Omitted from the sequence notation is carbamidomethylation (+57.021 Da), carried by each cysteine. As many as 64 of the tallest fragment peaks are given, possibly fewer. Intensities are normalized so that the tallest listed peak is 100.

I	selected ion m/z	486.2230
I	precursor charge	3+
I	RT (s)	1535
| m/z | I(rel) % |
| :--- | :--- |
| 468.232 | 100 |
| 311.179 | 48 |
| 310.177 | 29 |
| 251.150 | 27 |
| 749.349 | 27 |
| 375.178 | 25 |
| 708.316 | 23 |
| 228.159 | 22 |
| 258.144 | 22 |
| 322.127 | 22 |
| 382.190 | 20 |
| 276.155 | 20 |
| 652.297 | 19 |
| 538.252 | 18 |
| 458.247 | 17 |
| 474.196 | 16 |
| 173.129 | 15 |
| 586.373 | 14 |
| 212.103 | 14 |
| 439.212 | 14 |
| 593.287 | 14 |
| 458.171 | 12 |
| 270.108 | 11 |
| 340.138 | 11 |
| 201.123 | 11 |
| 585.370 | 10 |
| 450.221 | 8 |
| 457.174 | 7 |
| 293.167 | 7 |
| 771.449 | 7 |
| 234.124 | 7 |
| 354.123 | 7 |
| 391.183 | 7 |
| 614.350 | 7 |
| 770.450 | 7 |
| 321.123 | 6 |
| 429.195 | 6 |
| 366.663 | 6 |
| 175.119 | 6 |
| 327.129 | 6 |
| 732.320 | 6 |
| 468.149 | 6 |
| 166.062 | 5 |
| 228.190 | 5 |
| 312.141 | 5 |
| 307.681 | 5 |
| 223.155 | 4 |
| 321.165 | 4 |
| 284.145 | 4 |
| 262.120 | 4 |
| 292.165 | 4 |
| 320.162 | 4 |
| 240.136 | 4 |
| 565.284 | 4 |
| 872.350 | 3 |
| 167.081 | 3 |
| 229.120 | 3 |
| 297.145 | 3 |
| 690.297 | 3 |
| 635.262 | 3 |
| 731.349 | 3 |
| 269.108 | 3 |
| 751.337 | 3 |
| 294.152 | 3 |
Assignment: LHMGPGDPNFDEK - high
Modifications: none
Elemental formula: C63H93N17O21S
Error: +1.3 ppm
Explained intensity: 40%
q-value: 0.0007
Peptide ends: one end was not made by the enzyme
Stretches of unproven order: L1-H2, P5-G6, E12-K13
What each peak is: internal GPG at 212.103, a(2) at 223.155, b(2) at 251.150, y(2)-H2O at 258.144, internal PGD at 270.108, y(2) at 276.155, b(6) 2+ at 297.145, internal DPN at 327.129, y(6)-NH3 2+ at 366.663, y(6) 2+ at 375.178, b(3) at 382.190, y(3) at 391.183, b(4) at 439.212, internal DPNF at 474.196, y(4) at 538.252, b(6) at 593.287, y(5)-NH3 at 635.262, y(5) at 652.297, b(7)-H2O at 690.297, b(7) at 708.316, y(6)-NH3 at 732.320, y(6) at 749.349

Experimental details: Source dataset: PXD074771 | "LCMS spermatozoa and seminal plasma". The sample was prepared from Equus caballus. Conditions of this sample: material: spermatozoa (semen pellet). The proteins had been digested by trypsin. Run on Q Exactive HF, fragmented with HCD.